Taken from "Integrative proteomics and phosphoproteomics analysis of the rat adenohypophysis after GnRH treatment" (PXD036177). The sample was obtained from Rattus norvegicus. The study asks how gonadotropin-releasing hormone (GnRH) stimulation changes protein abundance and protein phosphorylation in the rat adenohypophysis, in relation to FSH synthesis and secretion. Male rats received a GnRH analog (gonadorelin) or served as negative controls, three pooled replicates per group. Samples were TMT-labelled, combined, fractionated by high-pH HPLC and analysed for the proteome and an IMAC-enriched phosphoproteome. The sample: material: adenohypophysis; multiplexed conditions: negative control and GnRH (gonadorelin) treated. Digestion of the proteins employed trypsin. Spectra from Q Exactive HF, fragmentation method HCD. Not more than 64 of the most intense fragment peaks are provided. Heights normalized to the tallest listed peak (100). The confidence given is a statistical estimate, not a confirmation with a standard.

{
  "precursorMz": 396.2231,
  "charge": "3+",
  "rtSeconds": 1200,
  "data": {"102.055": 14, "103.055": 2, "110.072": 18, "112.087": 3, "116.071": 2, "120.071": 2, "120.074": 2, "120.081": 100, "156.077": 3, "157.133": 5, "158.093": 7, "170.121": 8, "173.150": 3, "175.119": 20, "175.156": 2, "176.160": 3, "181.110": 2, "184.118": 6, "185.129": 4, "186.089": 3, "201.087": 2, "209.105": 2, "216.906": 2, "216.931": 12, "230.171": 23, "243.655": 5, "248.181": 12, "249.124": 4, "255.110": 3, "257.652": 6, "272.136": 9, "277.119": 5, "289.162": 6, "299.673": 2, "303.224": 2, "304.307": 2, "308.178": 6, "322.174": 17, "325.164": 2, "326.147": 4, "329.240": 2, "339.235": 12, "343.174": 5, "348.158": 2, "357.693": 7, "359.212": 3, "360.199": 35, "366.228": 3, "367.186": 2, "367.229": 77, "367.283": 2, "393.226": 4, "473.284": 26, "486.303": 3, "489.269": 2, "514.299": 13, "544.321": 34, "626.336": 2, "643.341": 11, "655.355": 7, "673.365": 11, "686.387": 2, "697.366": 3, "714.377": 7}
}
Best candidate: [+229.1629]-HFEALANR, 99%
Modifications: a TMT 6/10/11-plex tag on the N-terminus
Formula: C50[13C]4H84N15[15N]O14
Calculated mass: 1185.6457 Da
Protein match: Protein transport protein SEC23 (Sec23a, F7F6X6)
Precursor neutral mass: 1185.647 Da
Residues the ladder does not order: none
Explained peaks:
102.055: Imm-E
110.072: Imm-H
112.087: Imm-R-NH3
120.081: Imm-F
157.133: internal AL-CO
158.093: y1-NH3
175.119: y1
184.118: b1++
185.129: internal AL
186.089: internal AN
201.087: internal EA
230.171: cleaved tag
249.124: internal FE-CO
257.652: b2++
272.136: y2-NH3
277.119: internal FE
289.162: y2
322.174: b3++
339.235: a1
343.174: y3-NH3
348.158: internal FEA
357.693: b4++
360.199: y3
367.229: b1
473.284: y4
486.303: a2
514.299: b2
544.321: y5
643.341: b3
655.355: y6-H2O
673.365: y6
686.387: a4
714.377: b4